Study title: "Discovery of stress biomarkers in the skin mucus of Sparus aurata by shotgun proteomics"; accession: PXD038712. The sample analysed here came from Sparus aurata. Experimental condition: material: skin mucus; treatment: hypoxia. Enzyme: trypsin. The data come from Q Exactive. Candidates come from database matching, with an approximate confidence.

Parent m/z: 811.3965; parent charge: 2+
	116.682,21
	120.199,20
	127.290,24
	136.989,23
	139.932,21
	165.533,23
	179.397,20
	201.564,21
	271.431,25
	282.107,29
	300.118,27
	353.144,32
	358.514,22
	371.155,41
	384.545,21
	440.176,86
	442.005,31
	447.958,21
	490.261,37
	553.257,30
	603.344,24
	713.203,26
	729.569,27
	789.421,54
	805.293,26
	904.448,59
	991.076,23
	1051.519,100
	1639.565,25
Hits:
* (pyro)-QTSASLFDWIDVTR (confidence 0.99)
Theoretical neutral mass: 1620.7784 Da | Mass error: +0.0 ppm | Bonds covered: 7 of 13 | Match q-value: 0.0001 | Protein: Desmoplakin b (LOC115591463, A0A671W225) | Location: 988-1001 | Organism: Sparus aurata | Measured neutral mass: 1620.778 Da | Order taken from the database: Q1-S3, S5-L6, D11-R14
Peak annotations:
	116.682,21 unknown
	120.199,20 unknown
	127.290,24 unknown
	136.989,23 unknown
	139.932,21 unknown
	165.533,23 unknown
	179.397,20 unknown
	201.564,21 unknown
	271.431,25 unknown
	282.107,29 b3-H2O
	300.118,27 b3
	353.144,32 b4-H2O
	358.514,22 unknown
	371.155,41 b4
	384.545,21 unknown
	440.176,86 b5-H2O
	442.005,31 unknown
	447.958,21 unknown
	490.261,37 y4
	553.257,30 b6-H2O
	603.344,24 y5
	713.203,26 unknown
	729.569,27 unknown
	789.421,54 y6
	805.293,26 unknown
	904.448,59 y7
	991.076,23 unknown
	1051.519,100 y8
	1639.565,25 unknown